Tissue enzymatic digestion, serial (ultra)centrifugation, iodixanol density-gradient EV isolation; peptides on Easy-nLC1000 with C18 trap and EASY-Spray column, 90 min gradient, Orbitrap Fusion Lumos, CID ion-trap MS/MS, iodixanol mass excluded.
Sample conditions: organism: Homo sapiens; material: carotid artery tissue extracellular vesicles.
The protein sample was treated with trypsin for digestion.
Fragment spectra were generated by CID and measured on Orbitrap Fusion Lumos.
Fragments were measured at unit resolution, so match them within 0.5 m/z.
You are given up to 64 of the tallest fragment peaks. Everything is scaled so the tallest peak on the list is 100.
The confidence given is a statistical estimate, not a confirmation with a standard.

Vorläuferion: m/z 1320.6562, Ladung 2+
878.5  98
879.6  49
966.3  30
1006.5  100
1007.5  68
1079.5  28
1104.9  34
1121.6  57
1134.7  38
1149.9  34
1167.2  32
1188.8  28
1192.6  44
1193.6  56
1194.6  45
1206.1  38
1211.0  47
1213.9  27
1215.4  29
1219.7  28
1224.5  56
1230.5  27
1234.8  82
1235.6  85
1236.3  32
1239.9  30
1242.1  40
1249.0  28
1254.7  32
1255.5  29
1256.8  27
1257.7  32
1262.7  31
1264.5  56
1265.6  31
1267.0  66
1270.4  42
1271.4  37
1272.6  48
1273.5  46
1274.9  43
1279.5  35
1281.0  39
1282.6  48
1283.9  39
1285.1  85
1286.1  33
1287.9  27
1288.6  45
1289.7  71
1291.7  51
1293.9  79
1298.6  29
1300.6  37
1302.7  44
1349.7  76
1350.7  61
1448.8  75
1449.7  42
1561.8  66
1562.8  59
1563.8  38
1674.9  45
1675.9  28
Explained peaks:
878.5: y8
1006.5: y9 +K
1121.6: y10 +D
1234.8: y11 +L
1349.7: y12 +D
1448.8: y13 +V
1561.8: y14 +I
1674.9: y15 +I
1134.7: y20 2+
1270.4: y23 2+ +GVD
1079.5: b10
1192.6: b11 +I
1291.7: b12 +V
879.6: y8 isotope
1007.5: y9 isotope
1350.7: y12 isotope
1449.7: y13 isotope
1562.8: y14 isotope
1675.9: y15 isotope
Top candidate: TGVDTEAEYIIVDLDKPAETTGFR (prob. 90%)
Modified residues: none
Formula: C116H182N28O42
Error: +0.5 ppm
Intensity explained: 37%
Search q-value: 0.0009
Measured neutral mass: 2639.298 Da